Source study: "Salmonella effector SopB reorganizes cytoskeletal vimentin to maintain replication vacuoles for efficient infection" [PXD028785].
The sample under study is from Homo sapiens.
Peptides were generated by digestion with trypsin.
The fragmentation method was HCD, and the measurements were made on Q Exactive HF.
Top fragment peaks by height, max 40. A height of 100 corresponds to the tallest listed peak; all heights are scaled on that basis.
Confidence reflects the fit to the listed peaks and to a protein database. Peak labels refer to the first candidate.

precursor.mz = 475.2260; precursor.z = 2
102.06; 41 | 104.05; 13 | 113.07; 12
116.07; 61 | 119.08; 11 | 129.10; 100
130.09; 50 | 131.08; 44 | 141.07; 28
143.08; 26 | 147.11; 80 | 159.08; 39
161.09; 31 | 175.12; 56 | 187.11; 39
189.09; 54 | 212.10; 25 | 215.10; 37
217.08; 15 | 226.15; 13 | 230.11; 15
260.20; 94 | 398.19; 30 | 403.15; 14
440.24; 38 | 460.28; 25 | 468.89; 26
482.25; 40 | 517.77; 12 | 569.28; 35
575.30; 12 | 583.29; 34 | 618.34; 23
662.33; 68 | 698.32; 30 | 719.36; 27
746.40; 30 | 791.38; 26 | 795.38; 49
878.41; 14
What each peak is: 147.11: y1+ +K, 260.20: y2+ +I, 460.28: y4+ +AE, 575.30: y5+ +D, 662.33: y6+ +S, 791.38: y7+ +E, 878.41: y8+ +S, 159.08: b2+ +AS, 129.10: y1-H2O+, 130.09: y1-NH3+, 141.07: b2-H2O+, 131.08: a2+, 403.15: int ESDA, 102.06: Imm-E
Proposed sequence: ASESDAEIK
Estimated confidence: confident
Molecular formula: C38H64N10O18; Calculated monoisotopic mass: 948.4400 Da; Mass error: -2.7 ppm; Backbone bonds with an ion: 7 of 8; Taxon: Homo sapiens; Order not shown by the fragments: A6-E7